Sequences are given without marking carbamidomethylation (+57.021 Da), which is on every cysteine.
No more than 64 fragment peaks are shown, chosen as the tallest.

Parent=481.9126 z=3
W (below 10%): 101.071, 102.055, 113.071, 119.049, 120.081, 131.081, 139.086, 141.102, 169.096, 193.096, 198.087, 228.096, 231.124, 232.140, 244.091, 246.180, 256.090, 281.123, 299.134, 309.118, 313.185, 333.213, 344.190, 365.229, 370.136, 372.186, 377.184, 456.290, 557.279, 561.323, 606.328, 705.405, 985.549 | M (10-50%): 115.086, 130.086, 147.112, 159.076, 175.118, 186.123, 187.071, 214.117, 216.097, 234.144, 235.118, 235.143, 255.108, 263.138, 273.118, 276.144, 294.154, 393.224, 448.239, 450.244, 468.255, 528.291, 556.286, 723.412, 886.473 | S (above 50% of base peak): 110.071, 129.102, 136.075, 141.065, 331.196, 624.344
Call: AN[+0.9840]GTNVYVGVHPSK (high, 98%)
PTMs: deamidation on N2; Neutral mass: 1442.716 Da
Explained peaks:
y1: 147.112
y2: 234.144
y3: 331.196
y4: 468.255
y6: 624.344
y7: 723.412
y8: 886.473
y9: 985.549
b2: 187.071
b3: 244.091
y1-H2O: 129.102
y1-NH3: 130.086
y3-H2O: 313.185
y4-H2O: 450.244
y6-H2O: 606.328
y7-H2O: 705.405
a2: 159.076
a3: 216.097
NV-CO internal: 186.123
NV internal: 214.117
HP internal: 235.118
VY-CO internal: 235.143
GTN-H2O internal: 255.108
VY internal: 263.138
GTN internal: 273.118
GVH internal: 294.154
GTNV internal: 372.186
VGVH internal: 393.224
imm. H: 110.071
imm. Y: 136.075

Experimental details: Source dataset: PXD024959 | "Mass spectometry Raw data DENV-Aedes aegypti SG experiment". Species in the dataset: Aedes aegypti and Dengue virus. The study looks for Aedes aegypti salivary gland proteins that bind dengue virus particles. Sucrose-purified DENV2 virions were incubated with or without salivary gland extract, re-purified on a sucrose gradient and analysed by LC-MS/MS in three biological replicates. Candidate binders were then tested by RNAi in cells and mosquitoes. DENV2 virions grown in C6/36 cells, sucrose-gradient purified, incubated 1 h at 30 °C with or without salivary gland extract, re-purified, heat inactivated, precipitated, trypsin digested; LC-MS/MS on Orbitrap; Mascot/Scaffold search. The digest was prepared with trypsin.